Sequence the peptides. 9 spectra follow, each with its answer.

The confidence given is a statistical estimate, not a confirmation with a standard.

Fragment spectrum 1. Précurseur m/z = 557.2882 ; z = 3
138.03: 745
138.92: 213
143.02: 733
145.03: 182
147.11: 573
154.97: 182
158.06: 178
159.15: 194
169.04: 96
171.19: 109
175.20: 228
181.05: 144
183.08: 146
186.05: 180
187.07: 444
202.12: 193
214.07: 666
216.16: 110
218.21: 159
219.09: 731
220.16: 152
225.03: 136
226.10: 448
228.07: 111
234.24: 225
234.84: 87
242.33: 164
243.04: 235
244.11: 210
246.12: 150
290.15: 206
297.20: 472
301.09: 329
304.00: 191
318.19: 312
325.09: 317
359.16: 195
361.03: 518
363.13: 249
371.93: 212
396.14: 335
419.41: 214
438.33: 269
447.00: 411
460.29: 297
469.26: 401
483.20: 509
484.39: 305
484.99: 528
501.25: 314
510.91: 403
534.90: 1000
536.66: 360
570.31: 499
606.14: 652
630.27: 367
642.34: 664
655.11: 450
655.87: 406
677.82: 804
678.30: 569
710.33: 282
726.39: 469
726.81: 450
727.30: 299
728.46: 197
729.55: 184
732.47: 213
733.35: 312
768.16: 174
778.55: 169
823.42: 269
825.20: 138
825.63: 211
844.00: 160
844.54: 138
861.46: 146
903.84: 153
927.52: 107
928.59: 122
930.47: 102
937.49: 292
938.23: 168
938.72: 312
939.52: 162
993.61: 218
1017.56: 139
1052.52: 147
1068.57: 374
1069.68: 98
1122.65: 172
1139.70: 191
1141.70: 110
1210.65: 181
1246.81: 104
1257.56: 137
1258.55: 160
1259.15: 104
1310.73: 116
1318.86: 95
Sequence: AAAM(ox)VAAMNLQHNLAK (99%)
Matched peaks:
  534.90 y9++
  143.02 b2+
  214.07 b3+
  606.14 y11++
  147.11 y1+
  361.03 b4+
  570.31 y10++
  726.81 b14++
  469.26 y8++
  1068.57 y9+
  733.35 b8+
  937.49 y8+
  710.33 y6+
  823.42 y7+
  1139.70 y10+
  1210.65 y11+
  186.05 a3+
  218.21 y2+
  1069.68 y9+ M+1

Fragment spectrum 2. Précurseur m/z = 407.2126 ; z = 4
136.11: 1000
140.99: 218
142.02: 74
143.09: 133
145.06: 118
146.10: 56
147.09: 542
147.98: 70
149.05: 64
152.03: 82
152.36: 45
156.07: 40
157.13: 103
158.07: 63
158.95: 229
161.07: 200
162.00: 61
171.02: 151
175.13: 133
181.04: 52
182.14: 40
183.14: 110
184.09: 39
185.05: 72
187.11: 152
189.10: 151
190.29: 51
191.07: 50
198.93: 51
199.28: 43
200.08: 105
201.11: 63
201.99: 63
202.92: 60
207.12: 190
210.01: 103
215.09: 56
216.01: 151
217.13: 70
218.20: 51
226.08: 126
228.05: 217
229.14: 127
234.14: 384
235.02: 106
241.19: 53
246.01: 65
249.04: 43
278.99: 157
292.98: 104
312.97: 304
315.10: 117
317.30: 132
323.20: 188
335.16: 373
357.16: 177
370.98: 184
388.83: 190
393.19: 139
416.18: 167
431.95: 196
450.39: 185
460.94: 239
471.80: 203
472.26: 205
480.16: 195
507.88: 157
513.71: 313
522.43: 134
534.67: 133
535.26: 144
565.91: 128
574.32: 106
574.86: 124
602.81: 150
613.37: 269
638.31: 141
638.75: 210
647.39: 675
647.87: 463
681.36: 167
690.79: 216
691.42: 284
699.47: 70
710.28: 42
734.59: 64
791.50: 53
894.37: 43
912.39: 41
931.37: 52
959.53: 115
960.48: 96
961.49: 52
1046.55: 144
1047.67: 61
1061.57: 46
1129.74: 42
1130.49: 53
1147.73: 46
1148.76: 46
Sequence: SGTSPKRWIYDTSK (99%)
Matched peaks:
  136.11 Y immonium
  647.39 y10++
  147.09 y1+
  234.14 y2+
  335.16 y3+
  513.71 y13+++
  613.37 y5+
  158.95 W immonium
  228.05 b3-H2O+
  690.79 y11++
  535.26 y8++
  145.06 b2+
  315.10 b4-H2O+
  246.01 b3+
  912.39 y7+

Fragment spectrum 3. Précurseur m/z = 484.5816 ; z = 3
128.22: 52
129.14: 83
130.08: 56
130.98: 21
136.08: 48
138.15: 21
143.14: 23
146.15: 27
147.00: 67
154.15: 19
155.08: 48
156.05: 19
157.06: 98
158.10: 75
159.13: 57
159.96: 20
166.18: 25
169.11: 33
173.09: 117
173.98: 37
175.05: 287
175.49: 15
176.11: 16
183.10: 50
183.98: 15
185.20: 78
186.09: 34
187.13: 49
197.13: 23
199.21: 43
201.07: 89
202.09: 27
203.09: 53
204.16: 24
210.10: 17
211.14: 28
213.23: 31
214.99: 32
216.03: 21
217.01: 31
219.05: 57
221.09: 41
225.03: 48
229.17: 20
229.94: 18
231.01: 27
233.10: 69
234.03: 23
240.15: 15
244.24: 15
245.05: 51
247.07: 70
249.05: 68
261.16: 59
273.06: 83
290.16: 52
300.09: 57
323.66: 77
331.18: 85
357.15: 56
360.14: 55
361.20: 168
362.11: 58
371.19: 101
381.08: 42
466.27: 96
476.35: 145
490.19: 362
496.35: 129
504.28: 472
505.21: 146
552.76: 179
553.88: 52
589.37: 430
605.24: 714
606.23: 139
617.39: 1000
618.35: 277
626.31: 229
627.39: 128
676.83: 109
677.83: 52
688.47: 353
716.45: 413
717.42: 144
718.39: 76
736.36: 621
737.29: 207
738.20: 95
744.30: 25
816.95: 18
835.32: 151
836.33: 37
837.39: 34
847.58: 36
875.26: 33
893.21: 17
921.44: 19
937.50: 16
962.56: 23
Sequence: RVTFLVMDEADR (99%)
Matched peaks:
  617.39 b5+
  605.24 y5+
  736.36 y6+
  504.28 b4+
  589.37 a5+
  716.45 b6+
  490.19 y4+
  175.05 y1+
  618.35 b5+ M+1
  737.29 y6+ M+1
  361.20 y3+
  835.32 y7+
  505.21 b4+ M+1
  717.42 b6+ M+1
  606.23 y5+ M+1
  157.06 y1-H2O+
  129.14 a1+
  273.06 y2-NH3+
  362.11 y3+ M+1
  357.15 b3+
  290.16 y2+
  836.33 y7+ M+1
  847.58 b7+
  962.56 b8+

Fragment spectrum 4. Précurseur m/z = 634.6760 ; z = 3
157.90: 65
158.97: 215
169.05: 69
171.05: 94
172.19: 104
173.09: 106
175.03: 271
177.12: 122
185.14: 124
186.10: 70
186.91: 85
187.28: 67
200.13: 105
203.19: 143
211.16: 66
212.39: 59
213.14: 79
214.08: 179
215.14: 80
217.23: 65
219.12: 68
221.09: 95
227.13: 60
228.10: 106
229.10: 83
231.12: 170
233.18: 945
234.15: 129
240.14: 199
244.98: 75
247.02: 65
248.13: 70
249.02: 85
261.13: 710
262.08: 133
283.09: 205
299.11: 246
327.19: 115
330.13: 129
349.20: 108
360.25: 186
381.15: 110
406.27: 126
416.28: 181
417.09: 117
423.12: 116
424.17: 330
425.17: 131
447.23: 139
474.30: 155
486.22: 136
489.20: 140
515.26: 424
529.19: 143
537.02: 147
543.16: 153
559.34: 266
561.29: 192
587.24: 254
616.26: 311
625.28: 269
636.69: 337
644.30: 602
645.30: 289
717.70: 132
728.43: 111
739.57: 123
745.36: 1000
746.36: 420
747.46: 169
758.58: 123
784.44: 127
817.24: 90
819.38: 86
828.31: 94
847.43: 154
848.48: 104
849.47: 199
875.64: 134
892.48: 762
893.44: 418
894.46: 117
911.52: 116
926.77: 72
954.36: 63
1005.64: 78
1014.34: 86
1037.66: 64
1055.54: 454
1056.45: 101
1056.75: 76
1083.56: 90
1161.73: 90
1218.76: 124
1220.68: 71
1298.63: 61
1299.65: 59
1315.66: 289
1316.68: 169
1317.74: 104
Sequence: IFVGGLPYYFTEVQIR (99%)
Matched peaks:
  745.36 y6+
  233.18 a2+
  892.48 y7+
  261.13 b2+
  644.30 y5+
  1055.54 y8+
  515.26 y4+
  746.36 y6+ M+1
  893.44 y7+ M+1
  424.17 b8++
  1315.66 y10+
  645.30 y5+ M+1
  175.03 y1+
  559.34 a6+
  587.24 b6+
  360.25 b3+
  416.28 y3+
  1316.68 y10+ M+1
  474.30 b5+
  847.43 b8+
  848.48 b8+ M+1
  1056.45 y8+ M+1
  1298.63 y10-NH3+
  1299.65 y10-NH3+ M+1

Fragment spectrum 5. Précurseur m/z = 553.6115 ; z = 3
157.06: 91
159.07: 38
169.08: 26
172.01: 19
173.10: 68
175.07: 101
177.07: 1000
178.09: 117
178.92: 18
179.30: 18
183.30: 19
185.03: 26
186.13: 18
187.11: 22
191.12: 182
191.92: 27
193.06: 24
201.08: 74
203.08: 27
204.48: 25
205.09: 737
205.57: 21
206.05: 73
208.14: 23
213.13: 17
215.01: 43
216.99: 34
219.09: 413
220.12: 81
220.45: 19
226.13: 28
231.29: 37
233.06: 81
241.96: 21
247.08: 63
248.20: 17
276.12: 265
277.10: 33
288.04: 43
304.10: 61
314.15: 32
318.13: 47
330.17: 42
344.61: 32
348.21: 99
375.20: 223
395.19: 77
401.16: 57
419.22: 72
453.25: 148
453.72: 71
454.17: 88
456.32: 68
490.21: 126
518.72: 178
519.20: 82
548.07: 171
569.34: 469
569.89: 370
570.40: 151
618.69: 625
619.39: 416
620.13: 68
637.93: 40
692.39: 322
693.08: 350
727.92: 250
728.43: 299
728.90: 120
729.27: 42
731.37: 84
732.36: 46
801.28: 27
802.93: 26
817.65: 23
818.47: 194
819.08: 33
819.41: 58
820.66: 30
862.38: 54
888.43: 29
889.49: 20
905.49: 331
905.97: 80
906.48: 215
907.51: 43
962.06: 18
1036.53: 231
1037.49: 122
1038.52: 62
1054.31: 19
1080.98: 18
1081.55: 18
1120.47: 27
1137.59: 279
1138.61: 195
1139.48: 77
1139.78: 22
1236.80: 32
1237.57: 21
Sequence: GFAFVTMSSLKDAER (99%)
Matched peaks:
  177.07 a2+
  205.09 b2+
  618.69 y11++
  569.34 y10++
  905.49 y8+
  692.39 y12++
  1137.59 y10+
  276.12 b3+
  727.92 y13++
  1036.53 y9+
  375.20 y3+
  1138.61 y10+ M+1
  818.47 y7+
  518.72 y9++
  453.25 y8++
  490.21 y4+
  1037.49 y9+ M+1
  175.07 y1+
  157.06 y1-H2O+
  731.37 y6+
  395.19 a4+
  304.10 y2+
  732.36 y6+ M+1
  888.43 y8-NH3+
  187.11 b2-H2O+
  889.49 y8-NH3+ M+1

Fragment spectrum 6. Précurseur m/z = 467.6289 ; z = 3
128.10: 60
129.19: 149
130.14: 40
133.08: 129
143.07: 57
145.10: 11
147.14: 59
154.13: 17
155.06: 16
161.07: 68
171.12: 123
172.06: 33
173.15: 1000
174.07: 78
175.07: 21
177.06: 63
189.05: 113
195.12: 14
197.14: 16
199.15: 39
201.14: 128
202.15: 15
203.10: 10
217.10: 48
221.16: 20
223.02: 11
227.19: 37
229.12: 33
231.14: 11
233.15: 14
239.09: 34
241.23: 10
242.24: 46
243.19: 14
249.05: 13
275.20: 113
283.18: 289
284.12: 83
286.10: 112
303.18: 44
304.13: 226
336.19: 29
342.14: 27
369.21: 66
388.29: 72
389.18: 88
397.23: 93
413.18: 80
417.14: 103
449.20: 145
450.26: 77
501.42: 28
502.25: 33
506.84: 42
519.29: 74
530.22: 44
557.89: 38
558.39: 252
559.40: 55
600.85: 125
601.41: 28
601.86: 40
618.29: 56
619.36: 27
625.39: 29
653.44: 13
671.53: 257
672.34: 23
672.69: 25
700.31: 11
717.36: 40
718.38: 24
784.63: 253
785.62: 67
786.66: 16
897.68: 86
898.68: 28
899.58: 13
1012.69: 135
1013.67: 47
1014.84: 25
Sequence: SISTDILLGLLKK (99%)
Matched peaks:
  173.15 a2+
  671.53 y6+
  784.63 y7+
  558.39 y5+
  129.19 y1-H2O+ or y2-H2O++
  449.20 y8++
  1012.69 y9+
  201.14 b2+
  600.85 y11++
  275.20 y2+
  389.18 b4+
  897.68 y8+
  388.29 y3+
  785.62 y7+ M+1
  147.14 y1+
  559.40 y5+ M+1
  506.84 y9++
  336.19 y6++
  501.42 y4+
  898.68 y8+ M+1
  672.34 y6+ M+1

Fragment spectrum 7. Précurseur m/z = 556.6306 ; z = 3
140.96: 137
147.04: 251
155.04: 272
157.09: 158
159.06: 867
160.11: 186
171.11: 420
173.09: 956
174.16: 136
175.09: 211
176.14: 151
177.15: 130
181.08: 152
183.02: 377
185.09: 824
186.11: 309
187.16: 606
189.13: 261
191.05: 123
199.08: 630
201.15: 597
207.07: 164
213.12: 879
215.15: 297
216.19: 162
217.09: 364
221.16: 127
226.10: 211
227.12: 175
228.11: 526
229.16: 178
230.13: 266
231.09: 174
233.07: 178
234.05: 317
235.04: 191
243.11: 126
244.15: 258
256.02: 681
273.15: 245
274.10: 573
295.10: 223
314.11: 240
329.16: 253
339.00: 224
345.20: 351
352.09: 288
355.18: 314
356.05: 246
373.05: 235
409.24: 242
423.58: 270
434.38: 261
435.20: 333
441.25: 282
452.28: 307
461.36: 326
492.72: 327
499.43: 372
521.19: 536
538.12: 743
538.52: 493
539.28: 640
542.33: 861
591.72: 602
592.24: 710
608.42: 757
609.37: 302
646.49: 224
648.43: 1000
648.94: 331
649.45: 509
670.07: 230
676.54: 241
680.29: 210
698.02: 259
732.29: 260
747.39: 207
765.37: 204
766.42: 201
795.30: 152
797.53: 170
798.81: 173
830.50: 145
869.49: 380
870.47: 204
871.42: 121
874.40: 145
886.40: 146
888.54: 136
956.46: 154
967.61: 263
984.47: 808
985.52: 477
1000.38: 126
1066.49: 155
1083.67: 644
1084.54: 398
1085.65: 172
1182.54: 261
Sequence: GDTVIVVDNFFTGRK (99%)
Matched peaks:
  648.43 y11++
  173.09 b2+
  542.33 y9++
  984.47 y8+
  608.42 y5+
  592.24 y10++
  1083.67 y9+
  274.10 b3+
  985.52 y8+ M+1
  1084.54 y9+ M+1
  869.49 y7+
  499.43 y13+++
  435.20 y7++
  492.72 y8++
  461.36 y4+
  355.18 b4-H2O+
  609.37 y5+ M+1
  155.04 b2-H2O+
  698.02 y12++
  147.04 y1+
  870.47 y7+ M+1

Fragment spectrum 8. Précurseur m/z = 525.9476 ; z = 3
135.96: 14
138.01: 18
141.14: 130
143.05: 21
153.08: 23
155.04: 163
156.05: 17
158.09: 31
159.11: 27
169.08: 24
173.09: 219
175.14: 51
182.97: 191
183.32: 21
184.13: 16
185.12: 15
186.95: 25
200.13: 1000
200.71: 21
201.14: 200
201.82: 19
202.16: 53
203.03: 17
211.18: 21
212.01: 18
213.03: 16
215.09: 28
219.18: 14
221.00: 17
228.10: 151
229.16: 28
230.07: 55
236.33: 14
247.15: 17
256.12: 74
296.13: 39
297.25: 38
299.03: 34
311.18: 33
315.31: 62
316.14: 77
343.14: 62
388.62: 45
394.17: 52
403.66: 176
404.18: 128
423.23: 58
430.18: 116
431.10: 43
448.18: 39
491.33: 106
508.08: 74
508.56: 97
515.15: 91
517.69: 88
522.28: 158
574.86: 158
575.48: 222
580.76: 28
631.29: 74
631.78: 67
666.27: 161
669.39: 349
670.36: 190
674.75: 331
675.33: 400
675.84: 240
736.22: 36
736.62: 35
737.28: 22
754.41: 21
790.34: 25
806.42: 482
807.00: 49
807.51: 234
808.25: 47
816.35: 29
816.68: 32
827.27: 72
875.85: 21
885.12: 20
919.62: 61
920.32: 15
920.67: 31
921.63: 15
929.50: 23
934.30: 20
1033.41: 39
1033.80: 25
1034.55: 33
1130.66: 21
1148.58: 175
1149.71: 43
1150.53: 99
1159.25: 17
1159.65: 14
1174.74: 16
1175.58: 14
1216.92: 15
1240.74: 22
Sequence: NISLDNIHFVTFR (99%)
Matched peaks:
  200.13 a2+
  806.42 y6+
  675.33 y11++
  669.39 y5+
  670.36 y5+ M+1
  403.66 y6++
  1148.58 y9+
  574.86 y9++
  522.28 y4+
  228.10 b2+
  517.69 y8++
  631.29 y10++
  919.62 y7+
  423.23 y3+
  175.14 y1+
  1149.71 y9+ M+1
  211.18 b2-NH3+

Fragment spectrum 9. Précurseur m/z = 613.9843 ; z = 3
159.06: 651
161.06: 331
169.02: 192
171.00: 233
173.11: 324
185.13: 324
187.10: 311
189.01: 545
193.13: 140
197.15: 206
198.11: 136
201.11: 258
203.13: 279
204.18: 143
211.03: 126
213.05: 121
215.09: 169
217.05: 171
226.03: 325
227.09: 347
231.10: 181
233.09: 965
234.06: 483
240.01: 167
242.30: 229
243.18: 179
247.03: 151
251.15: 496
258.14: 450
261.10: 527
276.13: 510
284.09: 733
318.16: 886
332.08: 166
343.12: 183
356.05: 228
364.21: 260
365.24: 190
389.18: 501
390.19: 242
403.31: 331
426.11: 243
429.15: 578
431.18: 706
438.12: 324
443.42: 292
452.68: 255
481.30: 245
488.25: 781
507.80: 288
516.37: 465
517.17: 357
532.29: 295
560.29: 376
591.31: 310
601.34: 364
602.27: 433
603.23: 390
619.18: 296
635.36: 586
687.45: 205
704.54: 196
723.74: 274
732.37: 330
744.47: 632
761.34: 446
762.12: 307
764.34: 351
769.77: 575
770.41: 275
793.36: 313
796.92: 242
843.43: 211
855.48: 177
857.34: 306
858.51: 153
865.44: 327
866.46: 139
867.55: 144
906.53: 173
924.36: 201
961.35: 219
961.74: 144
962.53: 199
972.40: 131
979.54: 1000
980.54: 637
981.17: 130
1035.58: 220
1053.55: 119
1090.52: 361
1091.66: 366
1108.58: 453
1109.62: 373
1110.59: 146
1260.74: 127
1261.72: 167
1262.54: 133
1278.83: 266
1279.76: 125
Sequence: TSIPYGLEGGTEFVLEK (99%)
Matched peaks:
  979.54 y9+
  488.25 y4+
  431.18 b8++
  980.54 y9+ M+1
  635.36 y5+
  769.77 y14++
  189.01 b2+
  276.13 y2+
  389.18 y3+
  1108.58 y10+
  1109.62 y10+ M+1
  764.34 y6+
  161.06 a2+
  732.37 b7+
  865.44 y7+
  619.18 b6+
  171.00 b2-H2O+
  843.43 b8-H2O+
  866.46 y7+ M+1

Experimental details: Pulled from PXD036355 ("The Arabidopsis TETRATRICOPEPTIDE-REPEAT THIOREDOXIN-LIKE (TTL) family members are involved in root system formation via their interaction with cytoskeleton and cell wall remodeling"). This one is from Arabidopsis thaliana. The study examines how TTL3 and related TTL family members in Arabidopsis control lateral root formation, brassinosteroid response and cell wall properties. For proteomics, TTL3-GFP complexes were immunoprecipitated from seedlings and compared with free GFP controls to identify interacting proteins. The sample was digested using trypsin. The mass spectrometer was Orbitrap Fusion. Fragments were measured at unit resolution, so match them within 0.5 m/z.